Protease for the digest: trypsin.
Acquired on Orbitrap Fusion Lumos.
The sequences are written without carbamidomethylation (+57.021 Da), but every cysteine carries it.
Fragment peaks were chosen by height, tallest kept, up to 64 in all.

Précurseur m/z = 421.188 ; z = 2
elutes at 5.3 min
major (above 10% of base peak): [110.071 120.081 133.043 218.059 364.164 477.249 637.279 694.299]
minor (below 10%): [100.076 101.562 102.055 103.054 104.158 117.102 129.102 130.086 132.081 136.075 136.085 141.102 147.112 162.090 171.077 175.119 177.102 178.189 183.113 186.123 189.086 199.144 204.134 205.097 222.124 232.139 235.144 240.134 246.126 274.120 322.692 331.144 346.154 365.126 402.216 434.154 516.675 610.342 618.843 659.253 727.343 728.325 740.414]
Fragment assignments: 147.112 y1 | 204.134 y2 | 364.164 y3 | 477.249 y4 | 637.279 y5 | 694.299 y6 | 205.097 b2 | 365.126 b3 | 129.102 y1-H2O | 130.086 y1-NH3 | 186.123 y2-H2O | 346.154 y3-H2O | 177.102 a2 | 218.059 GC internal | 246.126 CL-CO internal | 274.120 CL internal | 331.144 GCL internal | 434.154 CLC internal | 120.081 imm(F) | 133.043 imm(C(cam))
Sequence: FGCLCGK [99%]
Modified residues: only the fixed ones
Elemental formula: C35H56N10O10S2
Theoretical neutral mass: 840.3622 Da
Bond coverage: 6 of 6
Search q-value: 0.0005
Measured neutral mass: 840.361 Da